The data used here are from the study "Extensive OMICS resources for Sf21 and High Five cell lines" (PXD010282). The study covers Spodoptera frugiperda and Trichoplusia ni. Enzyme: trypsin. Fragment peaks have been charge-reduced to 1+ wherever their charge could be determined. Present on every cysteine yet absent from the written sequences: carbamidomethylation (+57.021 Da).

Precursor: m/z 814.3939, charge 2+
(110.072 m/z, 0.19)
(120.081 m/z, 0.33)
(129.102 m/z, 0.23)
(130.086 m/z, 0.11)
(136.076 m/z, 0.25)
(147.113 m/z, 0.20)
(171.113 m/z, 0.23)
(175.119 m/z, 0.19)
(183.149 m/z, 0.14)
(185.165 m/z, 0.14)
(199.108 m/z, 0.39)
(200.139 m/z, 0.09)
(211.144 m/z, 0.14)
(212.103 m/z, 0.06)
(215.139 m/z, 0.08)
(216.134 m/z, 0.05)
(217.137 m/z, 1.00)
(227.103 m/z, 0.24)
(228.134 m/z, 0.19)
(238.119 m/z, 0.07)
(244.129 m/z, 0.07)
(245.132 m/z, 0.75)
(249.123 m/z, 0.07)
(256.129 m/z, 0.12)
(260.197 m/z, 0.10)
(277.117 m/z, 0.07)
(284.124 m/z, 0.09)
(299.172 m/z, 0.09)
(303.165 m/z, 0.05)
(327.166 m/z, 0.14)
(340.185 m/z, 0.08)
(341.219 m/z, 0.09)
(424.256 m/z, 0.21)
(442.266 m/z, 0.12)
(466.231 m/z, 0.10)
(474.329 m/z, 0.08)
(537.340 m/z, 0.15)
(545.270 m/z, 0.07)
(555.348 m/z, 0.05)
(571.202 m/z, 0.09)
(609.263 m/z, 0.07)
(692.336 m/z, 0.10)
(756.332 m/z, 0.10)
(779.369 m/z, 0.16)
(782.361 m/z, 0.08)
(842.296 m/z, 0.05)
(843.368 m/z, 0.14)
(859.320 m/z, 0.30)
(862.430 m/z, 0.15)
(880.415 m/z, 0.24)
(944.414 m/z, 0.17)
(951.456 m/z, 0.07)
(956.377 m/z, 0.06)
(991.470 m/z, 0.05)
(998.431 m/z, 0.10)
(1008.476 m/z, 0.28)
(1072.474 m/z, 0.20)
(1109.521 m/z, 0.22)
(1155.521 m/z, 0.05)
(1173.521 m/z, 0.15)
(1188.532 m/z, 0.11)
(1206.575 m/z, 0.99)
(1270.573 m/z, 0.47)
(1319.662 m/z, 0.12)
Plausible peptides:
1) MILPTGATSFSEAM[Oxidation]R (confidence 99%)
Theoretical neutral mass: 1626.7746 Da
Precursor error: -0.8 ppm
Bond coverage: 9 of 14
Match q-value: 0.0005
Assignments:
- a2, 217.137
- y12-CH4SO, 1206.575
- b2, 245.132
- y12, 1270.573
- imm(F), 120.081
- y10-CH4SO, 1008.476
- y8-CH4SO, 880.415
- y11-CH4SO, 1109.521
- y10, 1072.474
- y1, 175.119
- y8, 944.414
- y7-CH4SO, 779.369
- y11, 1173.521
- y7, 843.368
- internal PTGA, 327.166
- internal PTG, 256.129
- y13-CH4SO, 1319.662
- y9-NH3, 998.431
- y13++, 692.336
- y6, 756.332
- y9-CH4SO, 951.456
- internal PTG-H2O, 238.119
- y5, 609.263
- y5-CH4SO, 545.270